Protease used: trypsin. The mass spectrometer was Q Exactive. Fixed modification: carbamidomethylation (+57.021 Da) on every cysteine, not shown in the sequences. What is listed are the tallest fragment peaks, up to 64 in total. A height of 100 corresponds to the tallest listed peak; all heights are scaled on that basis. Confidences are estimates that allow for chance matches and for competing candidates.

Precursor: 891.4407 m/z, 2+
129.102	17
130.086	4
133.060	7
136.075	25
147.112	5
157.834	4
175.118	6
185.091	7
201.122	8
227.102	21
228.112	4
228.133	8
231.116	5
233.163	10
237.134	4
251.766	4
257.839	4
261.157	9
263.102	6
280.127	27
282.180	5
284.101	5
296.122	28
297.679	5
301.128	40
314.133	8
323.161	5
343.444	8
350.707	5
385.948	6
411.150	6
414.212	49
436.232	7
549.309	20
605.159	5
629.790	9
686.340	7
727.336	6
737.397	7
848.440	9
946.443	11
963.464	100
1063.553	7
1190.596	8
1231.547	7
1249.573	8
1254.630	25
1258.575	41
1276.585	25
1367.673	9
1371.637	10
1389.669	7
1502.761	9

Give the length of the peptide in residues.
16 amino acid residues.

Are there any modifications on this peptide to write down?
No, none.

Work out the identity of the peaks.
y1 +N 133.06, y2 +F 280.13, b2 +HV 237.13, b4 +AQ 436.23, b5 +L 549.31, b8 +GNQ 848.44, b9 +D 963.46, b12 +PES 1276.59, b13 +I 1389.67, b14 +L 1502.76, y2-NH3 263.10, b9-NH3 946.44, b12-H2O 1258.58, b12-H2O++ 629.79, b13-H2O++ 686.34, SI internal 201.12, PE internal 227.10, LF-CO internal 233.16, LF internal 261.16, PES-H2O internal 296.12, PES internal 314.13

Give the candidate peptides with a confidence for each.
{"HVAQLGNQDPESILFN": "99%"}

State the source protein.
Chloride channel protein (MEDL_30141, A0A8S3S5R1), residues 343 to 358.